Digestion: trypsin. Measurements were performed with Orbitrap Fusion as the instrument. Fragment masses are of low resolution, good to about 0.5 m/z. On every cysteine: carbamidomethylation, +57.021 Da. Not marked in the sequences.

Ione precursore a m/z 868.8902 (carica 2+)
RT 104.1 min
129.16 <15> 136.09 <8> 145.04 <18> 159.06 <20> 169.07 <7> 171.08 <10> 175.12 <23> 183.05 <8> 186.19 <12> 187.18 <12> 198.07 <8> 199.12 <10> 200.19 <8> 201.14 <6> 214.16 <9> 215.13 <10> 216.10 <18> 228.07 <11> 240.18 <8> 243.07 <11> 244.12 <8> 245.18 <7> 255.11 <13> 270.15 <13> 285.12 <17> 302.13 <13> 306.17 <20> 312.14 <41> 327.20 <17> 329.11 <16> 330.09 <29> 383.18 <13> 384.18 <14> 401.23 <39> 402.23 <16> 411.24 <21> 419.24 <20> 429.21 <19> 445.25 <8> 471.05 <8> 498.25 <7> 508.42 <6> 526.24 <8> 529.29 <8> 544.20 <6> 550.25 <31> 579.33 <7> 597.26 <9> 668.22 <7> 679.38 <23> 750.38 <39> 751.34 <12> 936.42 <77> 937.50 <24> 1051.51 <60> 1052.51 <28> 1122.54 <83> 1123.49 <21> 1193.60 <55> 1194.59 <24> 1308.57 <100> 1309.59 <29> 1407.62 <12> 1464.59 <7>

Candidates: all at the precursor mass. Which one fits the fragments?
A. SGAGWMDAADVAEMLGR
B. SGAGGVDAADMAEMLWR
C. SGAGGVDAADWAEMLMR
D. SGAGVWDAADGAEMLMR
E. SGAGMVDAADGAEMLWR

Option C, SGAGGVDAADWAEMLMR. Ion types: b and y; matched: 5 for A, 15 for B, 20 for C, 9 for D and 4 for E.

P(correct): 99%
Interpreted peaks: y11 = 1308.57, y9 = 1122.54, y7 = 936.42, y8 = 1051.51, y10 = 1193.60, b5-H2O = 312.14, y3-H2O or a6 = 401.23, y6 = 750.38, y4 = 550.25, y11 isotope = 1309.59, b5 = 330.09, y8 isotope = 1052.51, y10 isotope = 1194.59, y7 isotope = 937.50, y1 = 175.12, y5 = 679.38, b6-H2O = 411.24, y9 isotope = 1123.49, y2 = 306.17, y3 = 419.24, immonium W = 159.06, b6 = 429.21, b3 = 216.10, b2 = 145.04, a5 = 302.13, b4-H2O = 255.11, y6 isotope = 751.34, y12 = 1407.62, b3-NH3 = 199.12, b8-H2O or y10++ = 597.26, b3-H2O = 198.07, b7-H2O = 526.24, b9-H2O = 668.22, y13 = 1464.59, b7 = 544.20